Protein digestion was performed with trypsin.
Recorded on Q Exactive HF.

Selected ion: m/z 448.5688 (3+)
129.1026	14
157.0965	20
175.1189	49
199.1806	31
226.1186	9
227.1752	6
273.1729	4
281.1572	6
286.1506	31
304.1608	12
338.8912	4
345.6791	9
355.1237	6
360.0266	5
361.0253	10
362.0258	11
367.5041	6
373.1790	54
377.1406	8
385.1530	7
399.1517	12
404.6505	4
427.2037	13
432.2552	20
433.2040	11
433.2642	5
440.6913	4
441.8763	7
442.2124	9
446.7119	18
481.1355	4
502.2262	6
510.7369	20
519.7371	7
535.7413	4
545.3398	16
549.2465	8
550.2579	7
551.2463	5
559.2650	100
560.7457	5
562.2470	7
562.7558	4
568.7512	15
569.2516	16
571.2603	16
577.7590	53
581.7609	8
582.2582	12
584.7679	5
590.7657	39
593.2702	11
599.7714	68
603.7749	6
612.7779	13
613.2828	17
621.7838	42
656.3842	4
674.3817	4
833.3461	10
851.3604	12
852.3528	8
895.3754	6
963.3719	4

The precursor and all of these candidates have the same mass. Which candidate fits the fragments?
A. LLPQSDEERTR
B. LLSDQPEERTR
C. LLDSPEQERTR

A, namely LLPQSDEERTR. Number of matched b and y ions: 7 for A, 5 for B and 4 for C.

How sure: firm, 99%
Assignments: y1 at 175.1189, a2 at 199.1806, b2 at 227.1752, y4^2+ at 281.1572, y5^2+ at 345.6791, y9^3+ at 373.1790, y7^2+ at 446.7119, y8-NH3^2+ at 502.2262, y8^2+ at 510.7369, y9-H2O^2+ at 550.2579, y9^2+ at 559.2650